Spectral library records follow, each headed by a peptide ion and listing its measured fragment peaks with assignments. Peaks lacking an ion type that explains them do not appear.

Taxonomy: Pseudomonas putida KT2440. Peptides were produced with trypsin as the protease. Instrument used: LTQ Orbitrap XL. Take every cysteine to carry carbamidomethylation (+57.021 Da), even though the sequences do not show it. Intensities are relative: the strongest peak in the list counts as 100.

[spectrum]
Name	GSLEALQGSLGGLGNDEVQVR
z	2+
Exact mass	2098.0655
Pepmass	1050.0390
	175.118   11 [y1+]
	240.133   3 [b3-H2O+]
	402.243   19 [y3+]
	440.215   12 [b5-H2O+]
	458.225   18 [b5+]
	501.311   3 [y4+]
	553.298   11 [b6-H2O+]
	571.307   13 [b6+]
	630.355   11 [y5+]
	916.447   45 [y8+]
	1029.529   6 [y9+]
	1086.552   29 [y10+]
	1143.573   89 [y11+]
	1256.652   28 [y12+]
	1343.683   23 [y13+]
	1400.709   100 [y14+]
	1511.750   14 [y15-NH3+]
	1528.765   47 [y15+]
	1641.845   17 [y16+]
Assignment confidence: very strong